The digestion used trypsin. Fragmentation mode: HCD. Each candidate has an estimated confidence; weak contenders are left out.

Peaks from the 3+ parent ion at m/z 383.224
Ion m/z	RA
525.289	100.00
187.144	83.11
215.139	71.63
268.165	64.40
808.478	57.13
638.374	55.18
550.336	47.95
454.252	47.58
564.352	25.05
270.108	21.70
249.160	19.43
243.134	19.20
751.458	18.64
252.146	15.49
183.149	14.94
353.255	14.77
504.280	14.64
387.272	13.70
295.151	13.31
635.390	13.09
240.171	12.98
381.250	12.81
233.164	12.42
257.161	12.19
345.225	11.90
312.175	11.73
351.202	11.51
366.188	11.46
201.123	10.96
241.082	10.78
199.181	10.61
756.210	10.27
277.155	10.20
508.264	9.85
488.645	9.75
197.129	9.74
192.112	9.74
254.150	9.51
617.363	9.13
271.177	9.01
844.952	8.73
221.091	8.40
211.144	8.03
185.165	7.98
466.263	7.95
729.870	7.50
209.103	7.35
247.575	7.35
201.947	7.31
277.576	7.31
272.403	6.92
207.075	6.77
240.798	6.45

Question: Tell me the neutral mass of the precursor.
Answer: 1146.650 Da, which is the difference m/z − 1.00728 multiplied by 3.

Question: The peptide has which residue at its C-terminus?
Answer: Arginine, i.e. R.

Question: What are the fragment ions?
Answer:
* 312.175 = y2+ +HR
* 192.112 = y3++ +A
* 454.252 = y4+ +A
* 525.289 = y5+ +A
* 638.374 = y6+ +L
* 751.458 = y7+ +L
* 808.478 = y8+ +G
* 243.134 = b2+ +IE
* 295.151 = y2-NH3+
* 366.188 = y3-NH3+
* 508.264 = y5-NH3+
* 215.139 = a2+
* 209.103 = int. AH
* 268.165 = int. PGL
* 381.250 = int. PGLL

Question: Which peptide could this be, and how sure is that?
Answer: IEPGLLAAAHR (confidence 99%)

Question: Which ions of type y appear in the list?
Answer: y2, y3, y4, y5, y6, y7 and y8.

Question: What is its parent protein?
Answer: Mg-protoporphyrin IX chelatase (CT0421, Q8KFA6), residues 132 to 142.

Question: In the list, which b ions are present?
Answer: b2.

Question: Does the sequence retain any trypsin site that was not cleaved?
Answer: None were missed.